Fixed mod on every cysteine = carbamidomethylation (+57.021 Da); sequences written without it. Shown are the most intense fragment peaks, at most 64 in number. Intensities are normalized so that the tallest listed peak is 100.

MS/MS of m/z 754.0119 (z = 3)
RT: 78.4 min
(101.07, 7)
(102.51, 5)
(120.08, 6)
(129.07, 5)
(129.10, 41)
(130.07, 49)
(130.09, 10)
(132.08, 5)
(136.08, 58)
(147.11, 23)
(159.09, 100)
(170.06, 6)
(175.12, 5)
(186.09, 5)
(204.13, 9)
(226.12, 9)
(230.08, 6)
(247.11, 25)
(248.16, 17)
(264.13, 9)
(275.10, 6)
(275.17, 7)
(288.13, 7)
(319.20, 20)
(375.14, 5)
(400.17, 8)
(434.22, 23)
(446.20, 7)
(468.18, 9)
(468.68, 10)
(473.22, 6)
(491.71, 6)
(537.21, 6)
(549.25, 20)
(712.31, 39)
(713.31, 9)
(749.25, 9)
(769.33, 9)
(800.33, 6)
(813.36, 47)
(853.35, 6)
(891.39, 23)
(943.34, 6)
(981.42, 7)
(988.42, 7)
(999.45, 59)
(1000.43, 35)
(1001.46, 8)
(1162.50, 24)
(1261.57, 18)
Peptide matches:
#1 KQYANDNGVDGVWTYDDATK (high, 99%)
Mods: none; Chemical formula: C98H142N26O36; Theoretical neutral mass: 2259.0080 Da; Error: +2.6 ppm; From protein: Immunoglobulin G-binding protein G (spg, P06654); Location: 327-346; Species: Streptococcus sp.; Specificity: one end was not made by the enzyme; Order taken from the database: K1-G8, V9-G11
Fragment ions:
159.09	Imm-W
999.45	y8
136.08	Imm-Y
813.36	y7
129.10	y1-H2O
712.31	y6
1162.50	b11
147.11	y1
434.22	y4
891.39	b8
549.25	y5
319.20	y3
1261.57	b12
248.16	y2
130.09	y1-NH3
981.42	y8-H2O
446.20	b8(2+)
101.07	Imm-Q
288.13	internal WT
120.08	b2-H2O(2+)
491.71	y8-NH3(2+)
230.08	internal ND
186.09	internal AN

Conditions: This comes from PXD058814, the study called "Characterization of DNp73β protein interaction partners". The sample is from Homo sapiens. Recorded for this sample: strain: Saos-2; material: cells; extract: co-immunoprecipitate. The digest was prepared with trypsin. The peptide ions were fragmented by HCD; the mass spectrometer was Q Exactive HF.